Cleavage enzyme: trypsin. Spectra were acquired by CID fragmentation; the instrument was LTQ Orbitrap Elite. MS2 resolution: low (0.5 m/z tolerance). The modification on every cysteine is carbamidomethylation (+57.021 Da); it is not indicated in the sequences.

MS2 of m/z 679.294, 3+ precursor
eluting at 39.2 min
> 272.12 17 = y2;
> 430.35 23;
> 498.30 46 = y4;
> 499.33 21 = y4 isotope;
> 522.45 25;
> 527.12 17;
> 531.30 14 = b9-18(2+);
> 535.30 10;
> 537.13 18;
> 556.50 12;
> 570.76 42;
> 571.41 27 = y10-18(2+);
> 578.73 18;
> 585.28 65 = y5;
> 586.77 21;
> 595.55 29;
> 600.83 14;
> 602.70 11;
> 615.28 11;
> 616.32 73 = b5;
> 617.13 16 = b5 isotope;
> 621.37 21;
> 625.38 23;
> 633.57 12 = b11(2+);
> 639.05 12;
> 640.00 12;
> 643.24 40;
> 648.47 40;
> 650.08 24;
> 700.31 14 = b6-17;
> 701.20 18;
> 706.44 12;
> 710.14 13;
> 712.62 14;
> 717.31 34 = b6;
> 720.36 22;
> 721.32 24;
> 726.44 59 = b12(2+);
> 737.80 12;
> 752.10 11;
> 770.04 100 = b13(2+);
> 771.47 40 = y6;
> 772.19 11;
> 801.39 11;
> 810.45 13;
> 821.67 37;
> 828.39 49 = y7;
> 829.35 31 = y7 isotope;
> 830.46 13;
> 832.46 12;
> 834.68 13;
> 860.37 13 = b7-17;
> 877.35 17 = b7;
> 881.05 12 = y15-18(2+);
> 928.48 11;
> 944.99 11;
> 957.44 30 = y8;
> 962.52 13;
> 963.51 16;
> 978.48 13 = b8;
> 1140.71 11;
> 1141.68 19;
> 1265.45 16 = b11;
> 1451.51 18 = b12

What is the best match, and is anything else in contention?
QEEQTTCTTEGWSPEPR, secure, 99%

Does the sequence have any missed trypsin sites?
Missed cleavages: none.